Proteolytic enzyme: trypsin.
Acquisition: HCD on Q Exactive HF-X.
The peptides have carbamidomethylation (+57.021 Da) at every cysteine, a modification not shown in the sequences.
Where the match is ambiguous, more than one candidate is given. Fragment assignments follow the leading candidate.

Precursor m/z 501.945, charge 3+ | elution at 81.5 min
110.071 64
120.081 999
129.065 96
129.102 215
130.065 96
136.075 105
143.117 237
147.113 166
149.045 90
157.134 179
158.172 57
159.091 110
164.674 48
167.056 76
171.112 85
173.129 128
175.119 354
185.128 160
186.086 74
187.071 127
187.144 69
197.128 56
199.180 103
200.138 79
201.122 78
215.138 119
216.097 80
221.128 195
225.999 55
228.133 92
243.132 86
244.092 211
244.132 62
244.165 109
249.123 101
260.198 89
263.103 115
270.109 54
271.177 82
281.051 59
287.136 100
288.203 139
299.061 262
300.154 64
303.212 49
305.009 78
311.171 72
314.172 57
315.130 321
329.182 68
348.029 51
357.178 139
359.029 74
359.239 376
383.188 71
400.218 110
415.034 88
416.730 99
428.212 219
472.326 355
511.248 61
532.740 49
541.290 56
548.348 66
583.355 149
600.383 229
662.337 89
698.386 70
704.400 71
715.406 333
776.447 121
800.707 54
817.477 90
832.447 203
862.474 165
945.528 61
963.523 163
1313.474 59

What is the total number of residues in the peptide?
14 residues long.

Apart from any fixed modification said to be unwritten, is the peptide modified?
Negative.

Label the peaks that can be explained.
175.119 is y1 +R | 288.203 is y2 +L | 359.239 is y3 +A | 472.326 is y4 +L | 600.383 is y5 +Q | 715.406 is y6 +D | 862.474 is y7 +F | 963.523 is y8 +T | 129.065 is b2 +AG | 186.086 is b3 +G | 315.130 is b4 +E | 428.212 is b5 +I | 541.290 is b6 +I | 271.177 is y2-17 | 583.355 is y5-17 | 698.386 is y6-17 | 287.136 is a4 | 400.218 is a5 | 157.134 is internal LA-28 | 185.128 is internal LA | 187.071 is internal GE | 187.144 is internal IT-28 | 197.128 is internal IT-18 | 215.138 is internal IT | 216.097 is internal DQ-28 | 221.128 is internal TF-28 | 243.132 is internal EI | 244.092 is internal DQ | 249.123 is internal TF | 263.103 is internal FD | 300.154 is internal GEI | 357.178 is internal DQL | 120.081 is immonium F

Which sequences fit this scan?
AGGEIITFDQLALR - 99%

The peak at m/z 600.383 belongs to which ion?
The ion observed at m/z 600.383 is y5. It represents the last 5 residues (QLALR), charge 1+.

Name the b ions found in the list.
b2, b3, b4, b5 and b6.

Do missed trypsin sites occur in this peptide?
Zero missed sites.

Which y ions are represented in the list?
y1, y2, y3, y4, y5, y6, y7 and y8.